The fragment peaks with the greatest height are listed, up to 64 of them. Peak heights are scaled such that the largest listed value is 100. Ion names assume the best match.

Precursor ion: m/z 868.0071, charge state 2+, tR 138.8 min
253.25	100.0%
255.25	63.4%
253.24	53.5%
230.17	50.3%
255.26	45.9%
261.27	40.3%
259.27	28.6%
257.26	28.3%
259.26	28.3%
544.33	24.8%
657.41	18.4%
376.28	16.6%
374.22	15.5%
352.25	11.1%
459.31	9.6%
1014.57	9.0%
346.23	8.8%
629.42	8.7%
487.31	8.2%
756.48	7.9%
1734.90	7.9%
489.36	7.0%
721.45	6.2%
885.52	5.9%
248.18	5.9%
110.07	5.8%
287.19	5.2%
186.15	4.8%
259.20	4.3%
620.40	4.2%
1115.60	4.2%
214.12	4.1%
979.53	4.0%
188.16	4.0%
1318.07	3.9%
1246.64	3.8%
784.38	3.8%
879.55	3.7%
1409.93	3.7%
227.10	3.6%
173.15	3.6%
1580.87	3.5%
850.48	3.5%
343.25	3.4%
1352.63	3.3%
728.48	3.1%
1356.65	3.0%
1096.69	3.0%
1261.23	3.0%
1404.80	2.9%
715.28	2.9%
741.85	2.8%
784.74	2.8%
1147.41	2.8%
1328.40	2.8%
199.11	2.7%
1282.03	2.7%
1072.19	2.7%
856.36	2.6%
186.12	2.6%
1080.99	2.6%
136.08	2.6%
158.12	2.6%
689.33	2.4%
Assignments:
230.17: intact tag
259.20: a1
287.19: b1
346.23: a2
374.22: b2
376.28: y1
459.31: a3
487.31: b3
489.36: y2
544.33: b4
620.40: y3
629.42: a5
657.41: b5
721.45: y4
728.48: a6
756.48: b6
850.48: y5
885.52: b7
979.53: y6
1014.57: b8
1115.60: b9
1246.64: b10
Putative peptide: (+229.16)-GSIGLVEETMIK(+229.16)
Estimated probability: 99%
Modified residues: a TMT 6/10/11-plex tag on the N-terminus and a TMT 6/10/11-plex tag on K12 | Elemental formula: C71[13C]8H137N15[15N]2O23S | Backbone bonds with an ion: 11 of 11 | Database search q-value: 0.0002 | Precursor neutral mass: 1734.000 Da

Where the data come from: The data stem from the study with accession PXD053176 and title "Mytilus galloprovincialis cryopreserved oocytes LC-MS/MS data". The origin of the sample is Mytilus galloprovincialis. Sample conditions: material: oocytes; multiplexed conditions: seawater control, DMSO 1.5 M, ethylene glycol 1.5 M, each cryoprotectant with flash freezing or monitored slow freezing; fraction: 5. Protein digestion was performed with trypsin. Which instrument? LTQ Orbitrap Elite.